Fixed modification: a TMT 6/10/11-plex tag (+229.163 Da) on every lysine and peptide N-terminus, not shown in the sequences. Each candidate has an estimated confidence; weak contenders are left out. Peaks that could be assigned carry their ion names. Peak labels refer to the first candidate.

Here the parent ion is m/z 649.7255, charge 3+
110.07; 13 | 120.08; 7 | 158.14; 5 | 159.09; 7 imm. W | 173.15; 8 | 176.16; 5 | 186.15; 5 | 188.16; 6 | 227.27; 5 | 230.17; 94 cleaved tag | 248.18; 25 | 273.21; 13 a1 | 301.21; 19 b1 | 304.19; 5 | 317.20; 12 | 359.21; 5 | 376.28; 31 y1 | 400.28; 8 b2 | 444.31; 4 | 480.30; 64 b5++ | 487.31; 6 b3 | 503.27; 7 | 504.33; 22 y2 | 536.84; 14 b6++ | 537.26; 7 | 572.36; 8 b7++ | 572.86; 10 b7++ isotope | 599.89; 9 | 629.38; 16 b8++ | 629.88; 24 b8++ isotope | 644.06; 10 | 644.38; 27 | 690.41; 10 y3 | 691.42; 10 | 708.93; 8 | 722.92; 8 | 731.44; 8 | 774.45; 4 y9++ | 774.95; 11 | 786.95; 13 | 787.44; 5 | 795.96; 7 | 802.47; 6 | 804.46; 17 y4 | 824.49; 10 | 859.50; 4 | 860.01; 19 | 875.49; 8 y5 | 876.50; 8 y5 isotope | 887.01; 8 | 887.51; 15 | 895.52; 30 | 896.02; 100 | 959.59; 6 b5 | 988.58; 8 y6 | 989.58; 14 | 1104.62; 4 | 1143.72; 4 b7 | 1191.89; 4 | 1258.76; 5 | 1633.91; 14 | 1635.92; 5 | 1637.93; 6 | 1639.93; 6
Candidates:
1) AVSKDIANWQK	99%
Calculated mass: 1946.1558 Da | Precursor error: -0.6 ppm | Intensity explained: 45% | Protein match: Pre-mRNA-processing factor 6 (PRPF6, O94906) | Location: 914-924 | Taxon: Homo sapiens | Precursor neutral mass: 1946.155 Da | Cleavage: one end was not made by the enzyme | Residues the ladder does not order: K4-D5

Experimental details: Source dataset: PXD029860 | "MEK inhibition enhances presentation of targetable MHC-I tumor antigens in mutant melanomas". Sample organism: Homo sapiens. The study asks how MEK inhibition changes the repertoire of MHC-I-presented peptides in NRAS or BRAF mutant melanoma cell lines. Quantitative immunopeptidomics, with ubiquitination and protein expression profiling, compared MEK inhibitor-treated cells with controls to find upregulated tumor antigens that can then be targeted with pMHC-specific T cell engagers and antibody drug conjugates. MHC-I peptide immunoprecipitation from melanoma cell lines treated with MEK inhibitors (binimetinib or trametinib), multiplexed quantitative LC-MS/MS on Orbitrap Q Exactive HF-X or Orbitrap Exploris 480. The enzyme used for digestion was trypsin. Acquisition details: instrument Orbitrap Exploris 480, fragmentation HCD.